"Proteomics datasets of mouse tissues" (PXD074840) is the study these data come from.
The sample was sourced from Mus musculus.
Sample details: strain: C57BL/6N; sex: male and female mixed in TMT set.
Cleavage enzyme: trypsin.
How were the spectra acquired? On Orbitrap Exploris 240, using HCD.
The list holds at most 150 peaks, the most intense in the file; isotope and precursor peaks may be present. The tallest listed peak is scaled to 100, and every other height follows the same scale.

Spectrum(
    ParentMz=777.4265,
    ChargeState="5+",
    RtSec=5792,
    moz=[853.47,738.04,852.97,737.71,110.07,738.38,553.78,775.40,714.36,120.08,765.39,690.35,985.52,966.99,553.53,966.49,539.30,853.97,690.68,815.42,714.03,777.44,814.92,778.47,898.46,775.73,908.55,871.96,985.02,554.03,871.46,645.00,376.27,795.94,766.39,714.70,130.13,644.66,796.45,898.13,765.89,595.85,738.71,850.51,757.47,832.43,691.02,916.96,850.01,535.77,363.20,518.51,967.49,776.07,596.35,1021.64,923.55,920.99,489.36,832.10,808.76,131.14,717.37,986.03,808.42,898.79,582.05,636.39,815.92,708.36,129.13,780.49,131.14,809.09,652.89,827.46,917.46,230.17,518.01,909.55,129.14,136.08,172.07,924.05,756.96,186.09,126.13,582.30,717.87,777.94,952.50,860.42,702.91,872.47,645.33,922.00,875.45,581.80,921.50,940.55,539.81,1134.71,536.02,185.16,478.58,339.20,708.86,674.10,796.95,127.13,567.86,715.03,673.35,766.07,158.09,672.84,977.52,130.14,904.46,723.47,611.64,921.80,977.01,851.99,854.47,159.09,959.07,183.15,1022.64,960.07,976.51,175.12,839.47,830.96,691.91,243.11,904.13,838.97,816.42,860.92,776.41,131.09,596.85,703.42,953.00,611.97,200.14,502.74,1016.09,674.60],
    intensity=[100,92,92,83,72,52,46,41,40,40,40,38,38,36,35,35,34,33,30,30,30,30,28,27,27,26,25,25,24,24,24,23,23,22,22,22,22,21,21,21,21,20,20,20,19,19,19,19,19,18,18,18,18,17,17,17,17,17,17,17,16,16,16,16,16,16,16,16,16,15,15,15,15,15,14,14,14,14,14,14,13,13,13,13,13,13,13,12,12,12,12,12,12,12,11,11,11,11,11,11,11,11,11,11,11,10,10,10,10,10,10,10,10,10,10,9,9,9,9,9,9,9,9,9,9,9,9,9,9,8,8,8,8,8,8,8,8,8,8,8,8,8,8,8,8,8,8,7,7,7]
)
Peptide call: (+229.16)-HAFEIIHLLTGENPLQVLVNAIINSGPREDSTR
Confidence: 0.99
Modifications: a TMT 6/10/11-plex tag on the N-terminus
Elemental formula: C169[13C]4H281N48[15N]O52
Monoisotopic mass: 3882.0955 Da
Share of listed intensity explained: 40%
Bonds covered: 18 of 32
Protein's organism: Mus musculus
Order not fixed by the main ion series: H1-I5, L9-T10, G11-E12, P14-L15, I22-N24, S25-G26, P27-D30, S31-T32
Fragment annotation: y1 = 175.12; y3 = 363.20; y7 = 860.42; y9^2 = 502.74; y12^2 = 672.84; y13^2 = 708.36; y14^2 = 765.39; y15^2 = 814.92; y16^2 = 871.46; y17^2 = 920.99; y18^2 = 985.02; b5 = 827.46; b6 = 940.55; b7^2 = 539.30; b8^2 = 595.85; b10^2 = 702.91; b12^2 = 795.94; b13^2 = 852.97; y1-NH3 = 158.09; y18-NH3^2 = 976.51; PLQ internal = 339.20; imm H = 110.07; imm F = 120.08; tag ion = 230.17; tag reporter = 126.13; tag reporter = 127.13; tag reporter = 129.13; tag reporter = 129.14; tag reporter = 130.13; tag reporter = 130.14; tag reporter = 131.14; tag reporter = 131.14; b7^2 isotope = 539.81; b8^2 isotope = 596.35; b8^2 2nd isotope = 596.85; y12^2 isotope = 673.35; b10^2 isotope = 703.42; y13^2 isotope = 708.86; y14^2 isotope = 765.89; y14^2 2nd isotope = 766.39; b12^2 isotope = 796.45; b12^2 2nd isotope = 796.95; y15^2 isotope = 815.42; y15^2 2nd isotope = 815.92; y15^2 3rd isotope = 816.42; b13^2 isotope = 853.47; b13^2 2nd isotope = 853.97; b13^2 3rd isotope = 854.47; y16^2 isotope = 871.96; y16^2 2nd isotope = 872.47; y17^2 isotope = 921.50; y17^2 2nd isotope = 922.00; y18-NH3^2 isotope = 977.01; y18-NH3^2 2nd isotope = 977.52; y18^2 isotope = 985.52; y18^2 2nd isotope = 986.03